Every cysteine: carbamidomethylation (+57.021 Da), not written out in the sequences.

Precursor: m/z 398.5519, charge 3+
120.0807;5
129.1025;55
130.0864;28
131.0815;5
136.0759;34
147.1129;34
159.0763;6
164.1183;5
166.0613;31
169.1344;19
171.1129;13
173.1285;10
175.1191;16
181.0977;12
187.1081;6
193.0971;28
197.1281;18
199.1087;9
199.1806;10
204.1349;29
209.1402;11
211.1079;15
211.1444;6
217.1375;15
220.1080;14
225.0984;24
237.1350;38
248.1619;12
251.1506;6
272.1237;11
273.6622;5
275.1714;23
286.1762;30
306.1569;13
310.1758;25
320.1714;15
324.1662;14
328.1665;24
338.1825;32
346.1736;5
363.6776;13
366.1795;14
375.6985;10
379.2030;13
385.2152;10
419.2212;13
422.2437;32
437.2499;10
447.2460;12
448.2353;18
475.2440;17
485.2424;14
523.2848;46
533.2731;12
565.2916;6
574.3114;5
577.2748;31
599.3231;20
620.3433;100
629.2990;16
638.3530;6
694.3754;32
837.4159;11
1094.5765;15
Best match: VHSLHPTFAGK 0.99
Mods: none; Error: -1.2 ppm; Intensity explained: 48%; Backbone bonds with an ion: 10 of 10; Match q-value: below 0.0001; Neutral mass: 1192.634 Da
Ion assignments: y6 (620.3433); y1-H2O (129.1025); y5 (523.2848); b2 (237.1350); y1 (147.1129); internal-HSL (338.1825); y4 (422.2437); y2 (204.1349); y1-NH3 (130.0864); internal-PTF-H2O (328.1665); y3 (275.1714); internal-HSLH (475.2440); internal-HSL-H2O (320.1714); y10 (1094.5765); b3 (324.1662); y7 2+ (379.2030); b3-H2O (306.1569); a2 (209.1402); b4 (437.2499); y2-NH3 (187.1081); internal-PTF (346.1736); immonium F (120.0807); b5 (574.3114)

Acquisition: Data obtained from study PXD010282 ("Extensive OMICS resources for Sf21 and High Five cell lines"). Species in the dataset: Spodoptera frugiperda and Trichoplusia ni. Conditions of this sample: strain: High Five; material: cells; extract: tryptic peptides, high pH reversed-phase prefractionated; method: MaxQuant Andromeda peak list, HCD FTMS. Digestion was done with trypsin. Multiply charged fragments may be listed at their singly charged m/z, since the data were charge-deconvoluted.